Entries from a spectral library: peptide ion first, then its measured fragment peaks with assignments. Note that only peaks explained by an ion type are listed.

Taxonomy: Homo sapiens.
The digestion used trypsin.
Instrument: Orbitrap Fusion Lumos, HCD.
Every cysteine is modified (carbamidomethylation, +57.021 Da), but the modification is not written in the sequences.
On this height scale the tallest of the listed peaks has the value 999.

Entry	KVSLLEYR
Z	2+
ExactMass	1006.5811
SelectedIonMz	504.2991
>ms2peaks
158.093=11 <y(1)-NH3+>
175.120=42 <y(1)+>
200.177=28 <a(2)+>
210.161=36 <b(2)-H2O+>
211.145=34 <b(2)-NH3+>
228.172=64 <b(2)+>
298.178=14 <b(3)-NH3+>
314.209=11 <internal SLL>
315.205=10 <b(3)+>
321.157=22 <y(2)-NH3+>
338.184=169 <y(2)+>
443.252=13 <internal SLLE>
467.228=45 <y(3)+>
495.296=21 <p-H2O++>
495.789=78 <p-NH3++>
580.312=113 <y(4)+>
670.417=17 <b(6)+>
693.397=92 <y(5)+>
762.419=25 <y(6)-H2O+>
780.429=999 <y(6)+>
861.487=14 <y(7)-H2O+>
879.498=445 <y(7)+>
Probability correct: 99%

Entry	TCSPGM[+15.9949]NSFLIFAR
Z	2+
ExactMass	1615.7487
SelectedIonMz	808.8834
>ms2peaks
175.119=324 <y(1)+>
246.157=215 <y(2)+>
262.086=407 <b(2)+>
302.118=115 <internal PGM[+15.9949]>
349.118=222 <b(3)+>
393.226=618 <y(3)+>
506.311=287 <y(4)+>
602.830=334 <y(11)-CH4SO++>
619.397=186 <y(5)+>
634.830=999 <y(11)++>
646.345=129 <y(12)-CH4SO++>
678.345=321 <y(12)++>
766.465=230 <y(6)+>
853.494=242 <y(7)+>
967.538=267 <y(8)+>
1107.599=278 <y(10)-CH4SO+>
1114.573=188 <y(9)+>
1171.599=358 <y(10)+>
1204.652=629 <y(11)-CH4SO+>
1268.650=663 <y(11)+>
1291.683=335 <y(12)-CH4SO+>
1355.684=312 <y(12)+>
Probability correct: 99%